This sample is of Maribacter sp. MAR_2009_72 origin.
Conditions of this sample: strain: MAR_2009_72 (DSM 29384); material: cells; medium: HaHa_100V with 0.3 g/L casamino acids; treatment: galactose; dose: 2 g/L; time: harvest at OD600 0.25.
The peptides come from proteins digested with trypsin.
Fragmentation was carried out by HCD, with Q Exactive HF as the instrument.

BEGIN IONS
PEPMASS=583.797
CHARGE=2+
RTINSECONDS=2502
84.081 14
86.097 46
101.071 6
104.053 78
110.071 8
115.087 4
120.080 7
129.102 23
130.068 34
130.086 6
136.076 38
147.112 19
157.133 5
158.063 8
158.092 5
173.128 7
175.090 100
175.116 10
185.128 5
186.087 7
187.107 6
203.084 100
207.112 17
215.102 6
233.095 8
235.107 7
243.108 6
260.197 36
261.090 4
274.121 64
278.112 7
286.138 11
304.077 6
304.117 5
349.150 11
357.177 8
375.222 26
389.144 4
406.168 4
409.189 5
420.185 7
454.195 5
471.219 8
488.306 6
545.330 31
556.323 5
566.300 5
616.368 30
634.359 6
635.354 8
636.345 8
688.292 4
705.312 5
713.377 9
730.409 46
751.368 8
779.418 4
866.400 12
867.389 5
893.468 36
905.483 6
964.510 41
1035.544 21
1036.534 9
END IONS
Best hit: MAAYNAGIDLK (0.99)
Molecular formula: C51H83N13O16S | Calculated monoisotopic mass: 1165.5801 Da | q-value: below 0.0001 | Measured neutral mass: 1165.579 Da | Stretches of unproven order: none
Annotation: a2 = 175.090 | b2 = 203.084 | immonium M = 104.053 | b3 = 274.121 | immonium L/I = 86.097 | y7 = 730.409 | y9 = 964.510 | immonium Y = 136.076 | y8 = 893.468 | y2 = 260.197 | y5 = 545.330 | y6 = 616.368 | y3 = 375.222 | y1-H2O = 129.102 | y10 = 1035.544 | y1 = 147.112 | internal AY-CO = 207.112 | immonium K-NH3 = 84.081 | internal GID = 286.138 | internal AYN = 349.150 | y7-NH3 = 713.377 | internal AGID = 357.177 | internal AAYN = 420.185 | internal YN = 278.112 | internal NA = 186.087 | internal AY = 235.107 | internal NAG = 243.108 | y1-NH3 = 130.086 | y4 = 488.306 | internal NA-CO = 158.092 | internal YNAG = 406.168